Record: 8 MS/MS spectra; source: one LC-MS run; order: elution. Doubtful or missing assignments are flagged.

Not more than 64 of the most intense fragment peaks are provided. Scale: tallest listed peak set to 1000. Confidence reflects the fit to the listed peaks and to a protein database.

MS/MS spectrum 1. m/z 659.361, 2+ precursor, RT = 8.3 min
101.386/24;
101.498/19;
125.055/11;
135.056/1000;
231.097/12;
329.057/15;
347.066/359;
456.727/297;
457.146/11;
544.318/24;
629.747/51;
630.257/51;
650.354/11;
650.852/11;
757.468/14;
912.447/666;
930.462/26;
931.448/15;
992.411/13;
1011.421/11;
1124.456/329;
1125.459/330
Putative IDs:
#1 TETTQKLNNIR - 60%
Marked peaks: 544.318 -> y9(2+) | 757.468 -> y6 | 231.097 -> b2 | 650.852 -> p-NH3(2+) | 650.354 -> p-H2O(2+)

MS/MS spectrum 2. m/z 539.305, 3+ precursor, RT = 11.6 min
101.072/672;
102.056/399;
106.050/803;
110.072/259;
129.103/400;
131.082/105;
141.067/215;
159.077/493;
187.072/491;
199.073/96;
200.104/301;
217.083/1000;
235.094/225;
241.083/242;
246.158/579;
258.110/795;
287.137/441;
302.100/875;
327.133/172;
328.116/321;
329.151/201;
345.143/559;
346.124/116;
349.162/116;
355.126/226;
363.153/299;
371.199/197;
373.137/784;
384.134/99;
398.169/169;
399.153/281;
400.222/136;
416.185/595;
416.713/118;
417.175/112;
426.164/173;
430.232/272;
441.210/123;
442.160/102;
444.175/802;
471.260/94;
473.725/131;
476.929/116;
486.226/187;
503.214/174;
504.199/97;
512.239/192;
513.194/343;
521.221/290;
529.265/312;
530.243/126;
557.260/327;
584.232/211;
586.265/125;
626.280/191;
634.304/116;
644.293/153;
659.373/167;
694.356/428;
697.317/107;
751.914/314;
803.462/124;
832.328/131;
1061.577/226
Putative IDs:
#1 IGQGAKPGIGGHLPGEK - 90%
Marked peaks: 101.072 -> immonium Q | 129.103 -> y1-H2O | 102.056 -> immonium E | 751.914 -> y16(2+) | 430.232 -> y4 | 110.072 -> immonium H | 1061.577 -> y11 | 659.373 -> y14(2+)
Probably co-isolated: ADDAALSAQES (2+, m/z 539.24): 106.050 -> y1 | 187.072 -> b2 | 235.094 -> y2 | 302.100 -> b3 | 363.153 -> y3 | 373.137 -> b4 | 444.175 -> b5 | 521.221 -> y5 | 557.260 -> b6 | 634.304 -> y6 | 644.293 -> b7

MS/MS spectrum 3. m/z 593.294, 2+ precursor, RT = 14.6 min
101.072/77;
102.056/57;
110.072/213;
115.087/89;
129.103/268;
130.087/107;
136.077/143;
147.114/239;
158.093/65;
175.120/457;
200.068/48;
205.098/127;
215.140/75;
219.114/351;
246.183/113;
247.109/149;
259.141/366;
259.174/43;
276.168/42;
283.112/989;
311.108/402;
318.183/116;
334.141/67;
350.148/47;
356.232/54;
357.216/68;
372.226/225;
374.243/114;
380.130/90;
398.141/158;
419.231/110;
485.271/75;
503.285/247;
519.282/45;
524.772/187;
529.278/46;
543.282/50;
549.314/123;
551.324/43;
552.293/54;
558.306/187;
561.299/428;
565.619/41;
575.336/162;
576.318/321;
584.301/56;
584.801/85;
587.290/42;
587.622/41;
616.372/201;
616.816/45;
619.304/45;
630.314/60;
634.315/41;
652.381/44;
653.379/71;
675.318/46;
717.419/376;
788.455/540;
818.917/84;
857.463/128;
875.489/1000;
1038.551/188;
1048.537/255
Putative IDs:
#1 M(ox)YSATLEQVK - 90%
Marked peaks: 875.489 -> y8 | 283.112 -> a2 | 788.455 -> y7 | 561.299 -> p-CH4SO(2+) | 311.108 -> b2 | 717.419 -> y6 | 129.103 -> y1-H2O | 503.285 -> y4 | 147.114 -> y1 | 616.372 -> y5 | 1038.551 -> y9 | 398.141 -> b3 | 247.109 -> b2-CH4SO | 136.077 -> immonium Y | 374.243 -> y3 | 246.183 -> y2 | 130.087 -> y1-NH3 | 380.130 -> b3-H2O | 101.072 -> immonium Q | 215.140 -> TL internal | 485.271 -> y4-H2O | 357.216 -> y3-NH3 | 334.141 -> b3-CH4SO | 102.056 -> immonium E | 356.232 -> y3-H2O

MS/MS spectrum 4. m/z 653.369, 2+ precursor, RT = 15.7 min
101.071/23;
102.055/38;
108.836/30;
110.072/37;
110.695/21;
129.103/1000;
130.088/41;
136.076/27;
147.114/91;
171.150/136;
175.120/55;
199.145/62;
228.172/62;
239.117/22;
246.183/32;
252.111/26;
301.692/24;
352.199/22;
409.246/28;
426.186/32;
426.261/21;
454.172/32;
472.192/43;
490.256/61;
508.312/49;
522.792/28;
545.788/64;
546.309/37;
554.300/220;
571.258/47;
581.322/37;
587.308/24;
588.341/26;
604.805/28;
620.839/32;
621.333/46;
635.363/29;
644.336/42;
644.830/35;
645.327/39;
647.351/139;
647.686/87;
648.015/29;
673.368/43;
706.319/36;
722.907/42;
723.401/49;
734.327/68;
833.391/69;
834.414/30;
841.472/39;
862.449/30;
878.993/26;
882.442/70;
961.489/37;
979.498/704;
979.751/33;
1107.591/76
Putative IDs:
#1 VVKPGMADVYVK - 99%
Marked peaks: 129.103 -> y1-H2O | 979.498 -> y9 | 554.300 -> y10(2+) | 171.150 -> a2 | 147.114 -> y1 | 1107.591 -> y10 | 882.442 -> y8 | 545.788 -> y10-NH3(2+) | 199.145 -> b2 | 228.172 -> y2-H2O | 490.256 -> y9(2+) | 508.312 -> y4 | 571.258 -> PGMADV internal | 472.192 -> PGMAD internal | 130.088 -> y1-NH3 | 961.489 -> y9-H2O | 246.183 -> y2 | 409.246 -> y3 | 136.076 -> immonium Y

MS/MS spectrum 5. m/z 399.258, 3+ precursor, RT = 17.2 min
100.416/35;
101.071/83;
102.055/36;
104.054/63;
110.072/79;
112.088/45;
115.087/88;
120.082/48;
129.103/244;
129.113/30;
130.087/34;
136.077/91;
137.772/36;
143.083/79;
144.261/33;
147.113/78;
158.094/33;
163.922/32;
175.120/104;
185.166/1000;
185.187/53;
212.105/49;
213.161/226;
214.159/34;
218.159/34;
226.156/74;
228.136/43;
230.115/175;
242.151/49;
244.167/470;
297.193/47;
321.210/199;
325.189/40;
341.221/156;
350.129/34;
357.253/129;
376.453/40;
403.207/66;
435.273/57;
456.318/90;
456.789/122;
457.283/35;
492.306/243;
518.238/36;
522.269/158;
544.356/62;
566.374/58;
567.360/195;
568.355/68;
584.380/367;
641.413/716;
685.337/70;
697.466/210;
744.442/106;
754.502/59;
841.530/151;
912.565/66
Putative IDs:
#1 LVAASLPQKLR - 99%
Marked peaks: 185.166 -> a2 | 641.413 -> y5 | 492.306 -> y9(2+) | 213.161 -> b2 | 321.210 -> y5(2+) | 230.115 -> AAS internal | 841.530 -> y7 | 456.789 -> y8(2+) | 175.120 -> y1 | 115.087 -> AA-CO internal | 101.071 -> immonium Q | 143.083 -> AA internal | 912.565 -> y8 | 544.356 -> y4 | 754.502 -> y6 | 212.105 -> AAS-H2O internal | 242.151 -> VAA internal | 112.088 -> immonium R-NH3 | 158.094 -> y1-NH3 | 129.113 -> immonium R

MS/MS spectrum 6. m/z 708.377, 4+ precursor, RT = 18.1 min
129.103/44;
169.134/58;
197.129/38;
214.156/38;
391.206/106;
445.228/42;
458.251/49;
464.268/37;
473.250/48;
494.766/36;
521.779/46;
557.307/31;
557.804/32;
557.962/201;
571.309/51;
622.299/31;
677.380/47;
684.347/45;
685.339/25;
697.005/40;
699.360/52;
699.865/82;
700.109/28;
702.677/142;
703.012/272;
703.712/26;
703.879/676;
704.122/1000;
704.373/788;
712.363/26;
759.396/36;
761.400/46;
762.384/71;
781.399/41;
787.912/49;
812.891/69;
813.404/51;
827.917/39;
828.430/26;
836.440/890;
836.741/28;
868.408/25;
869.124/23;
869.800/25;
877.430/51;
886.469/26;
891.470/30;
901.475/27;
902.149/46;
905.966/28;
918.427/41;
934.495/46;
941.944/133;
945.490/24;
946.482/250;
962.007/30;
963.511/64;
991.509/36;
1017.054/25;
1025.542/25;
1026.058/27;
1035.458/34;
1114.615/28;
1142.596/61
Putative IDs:
#1 QPVRPAEAGGPVPGPPREEKPPEPWR - 90%
Marked peaks: 704.122 -> p-NH3(4+) | 836.440 -> y14(2+) | 704.373 -> p-NH3(4+) isotope | 703.879 -> p-H2O(4+) | 946.482 -> b10-NH3 | 557.962 -> y14(3+) | 391.206 -> y6(2+) | 963.511 -> b10 | 1142.596 -> b12-NH3 | 169.134 -> PV-CO internal | 571.309 -> b12-H2O(2+) | 458.251 -> y3 | 787.912 -> y13(2+) | 473.250 -> b10-H2O(2+) | 521.779 -> b11-H2O(2+) | 934.495 -> y16(2+) | 761.400 -> b7-NH3 | 684.347 -> y5 | 445.228 -> b9-NH3(2+) | 781.399 -> y6 | 827.917 -> y14-NH3(2+) | 197.129 -> PV internal | 464.268 -> b4-NH3 | 991.509 -> y18(2+) | 759.396 -> y12(2+) | 891.470 -> y7-H2O | 901.475 -> y25(3+) | 1025.542 -> b20(2+) | 945.490 -> b10-H2O | 869.124 -> y24(3+)

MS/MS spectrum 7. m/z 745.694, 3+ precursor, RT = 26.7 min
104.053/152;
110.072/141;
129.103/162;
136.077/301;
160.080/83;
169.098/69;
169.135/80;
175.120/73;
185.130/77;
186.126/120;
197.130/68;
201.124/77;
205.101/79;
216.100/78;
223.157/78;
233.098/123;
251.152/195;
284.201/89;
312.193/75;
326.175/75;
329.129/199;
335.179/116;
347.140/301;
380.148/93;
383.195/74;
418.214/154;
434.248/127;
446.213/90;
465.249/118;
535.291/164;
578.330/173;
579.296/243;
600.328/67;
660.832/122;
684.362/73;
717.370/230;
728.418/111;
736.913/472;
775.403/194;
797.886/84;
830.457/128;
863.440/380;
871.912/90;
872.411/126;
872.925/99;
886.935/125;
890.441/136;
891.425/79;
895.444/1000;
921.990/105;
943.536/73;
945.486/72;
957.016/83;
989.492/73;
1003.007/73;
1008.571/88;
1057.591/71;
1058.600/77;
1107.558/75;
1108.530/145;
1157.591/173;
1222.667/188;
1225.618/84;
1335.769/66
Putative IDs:
#1 MTNVPVEMEM(ox)NLLGNDRQK - 50%
#2 MTNVPVEM(ox)EMNLLGNDRQK - 40%
Localization is not certain.
Marked peaks, taking the likeliest candidate: 895.444 -> y15(2+) | 863.440 -> y15-CH4SO(2+) | 347.140 -> b3 | 717.370 -> y6 | 329.129 -> b3-H2O | 129.103 -> y1-H2O | 418.214 -> a4 | 104.053 -> immonium M | 830.457 -> y7 | 886.935 -> y15-NH3(2+) | 233.098 -> b2 | 446.213 -> b4 | 284.201 -> LLG internal | 205.101 -> a2 | 1058.600 -> y9 isotope | 326.175 -> PVE internal | 943.536 -> y8 | 1057.591 -> y9

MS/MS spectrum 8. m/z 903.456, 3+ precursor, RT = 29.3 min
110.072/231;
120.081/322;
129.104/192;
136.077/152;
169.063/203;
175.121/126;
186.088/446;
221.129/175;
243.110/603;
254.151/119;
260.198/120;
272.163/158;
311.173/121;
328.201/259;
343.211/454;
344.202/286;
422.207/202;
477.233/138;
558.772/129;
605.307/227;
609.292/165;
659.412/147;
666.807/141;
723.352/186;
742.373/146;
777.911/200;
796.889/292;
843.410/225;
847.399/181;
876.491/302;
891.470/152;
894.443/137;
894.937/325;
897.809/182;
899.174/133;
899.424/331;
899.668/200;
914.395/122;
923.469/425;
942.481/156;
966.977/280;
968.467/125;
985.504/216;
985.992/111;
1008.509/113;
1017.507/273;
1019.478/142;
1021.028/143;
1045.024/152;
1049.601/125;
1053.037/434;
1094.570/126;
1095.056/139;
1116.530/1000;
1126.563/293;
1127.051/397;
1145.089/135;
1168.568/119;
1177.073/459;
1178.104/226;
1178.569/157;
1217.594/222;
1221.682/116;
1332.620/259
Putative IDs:
#1 GQGLTFATSPM(ox)GADHTAGYAVTANILK - 90%
Marked peaks: 243.110 -> b3 | 1177.073 -> y23(2+) | 186.088 -> b2 | 1053.037 -> y21(2+) | 923.469 -> y18(2+) | 120.081 -> immonium F | 1126.563 -> y22(2+) | 966.977 -> y19(2+) | 1017.507 -> y20(2+) | 110.072 -> immonium H | 985.504 -> y20-CH4SO(2+) | 169.063 -> b2-NH3 | 129.104 -> y1-H2O | 272.163 -> GLT internal | 942.481 -> b10-H2O | 136.077 -> immonium Y | 891.470 -> y18-CH4SO(2+) | 659.412 -> y6 | 1021.028 -> y21-CH4SO(2+) | 1145.089 -> y23-CH4SO(2+) | 1049.601 -> y10 | 260.198 -> y2 | 254.151 -> GLT-H2O internal | 1168.568 -> y23-NH3(2+) | 1221.682 -> y12 | 1008.509 -> y20-H2O(2+)

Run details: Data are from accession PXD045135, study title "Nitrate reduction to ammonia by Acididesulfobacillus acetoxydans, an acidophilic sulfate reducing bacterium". Derived from Acididesulfobacillus acetoxydans. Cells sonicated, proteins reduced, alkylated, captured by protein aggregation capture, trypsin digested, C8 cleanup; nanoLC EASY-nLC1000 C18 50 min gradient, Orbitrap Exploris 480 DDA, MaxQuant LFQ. Recorded for this sample: strain: DSM 29876; material: cells; medium: anoxic basal medium with glycerol and yeast extract; time: mid-exponential phase; treatment: sulfate as electron acceptor (20 mM sulfate). Protein digestion was performed with trypsin. Fragmentation: HCD; instrument: Orbitrap Exploris 480.